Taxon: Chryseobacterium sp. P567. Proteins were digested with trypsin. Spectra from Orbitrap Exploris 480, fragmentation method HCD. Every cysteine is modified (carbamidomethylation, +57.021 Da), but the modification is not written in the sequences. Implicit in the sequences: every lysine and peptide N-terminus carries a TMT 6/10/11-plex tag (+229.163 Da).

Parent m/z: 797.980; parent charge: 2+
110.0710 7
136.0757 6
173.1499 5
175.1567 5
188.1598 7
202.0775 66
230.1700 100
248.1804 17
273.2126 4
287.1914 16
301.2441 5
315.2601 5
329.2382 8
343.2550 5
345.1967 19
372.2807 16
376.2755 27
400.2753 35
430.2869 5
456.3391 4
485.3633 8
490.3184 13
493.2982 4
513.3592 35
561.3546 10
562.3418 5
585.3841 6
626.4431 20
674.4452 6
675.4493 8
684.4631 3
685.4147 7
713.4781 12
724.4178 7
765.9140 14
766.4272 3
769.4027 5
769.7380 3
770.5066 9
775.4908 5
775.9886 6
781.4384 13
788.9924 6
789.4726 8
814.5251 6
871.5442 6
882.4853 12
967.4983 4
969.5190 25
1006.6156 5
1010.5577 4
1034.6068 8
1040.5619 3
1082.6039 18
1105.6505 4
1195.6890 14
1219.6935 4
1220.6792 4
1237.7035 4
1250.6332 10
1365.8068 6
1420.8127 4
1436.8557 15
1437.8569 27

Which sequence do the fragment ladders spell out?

Precursor: m/z 797.980; charge: 2+; neutral mass: 1593.945 Da.

y series (read from the C-terminus; start 19.018, water plus a proton):
y1 376.2755: +357.2577 = K(+229.16)
y2 490.3184: +114.0429 = N
y3 561.3546: +71.0362 = A
y4 724.4178: +163.0632 = Y
y5 781.4384: +57.0206 = G
y6 882.4853: +101.0469 = T
y7 969.5190: +87.0337 = S
y8 1082.6039: +113.0849 = L/I
y9 1195.6890: +113.0851 = L/I
Delta mass, final y ion to intact peptide (MH+): 399.26 = tentatively A + V, or G + L/I, after taking off the terminal +229.16, order unknown

b fragments, read from the N-terminus, starting with one proton (1.007):
b1 287.1914: +286.1841 = G with the terminal +229.16
b2 400.2753: +113.0839 = L/I
b3 513.3592: +113.0839 = L/I
b4 626.4431: +113.0839 = L/I
b5 713.4781: +87.0350 = S
b6 814.5251: +101.0470 = T
b7 871.5442: +57.0191 = G
b8 1034.6068: +163.0626 = Y
b9 1105.6505: +71.0437 = A
b10 1219.6935: +114.0430 = N
Gap from the last b ion to MH+ - H2O: 357.25 = K(+229.16)

Record: peptide GIILSTGYANK, matched; mass 1593.950 Da, calculated. The steps do not tell L from I, so the letters chosen there are not shown by the ladders.

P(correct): 99%
Fragment matches: whole tag (230.17); b3 (513.36); b2 (400.28); y1 (376.28); y7 (969.52); b4 (626.44); y8 (1082.60); a2 (372.28); b1 (287.19); y9 (1195.69); y5 (781.44); y2 (490.32); b5 (713.48); y6 (882.49); y3 (561.35); prec-17^2 (789.47); a3 (485.36); b8 (1034.61); y4 (724.42); b7 (871.54); b6 (814.53); Imm-Y (136.08); a8 (1006.62); b9 (1105.65); b10 (1219.69)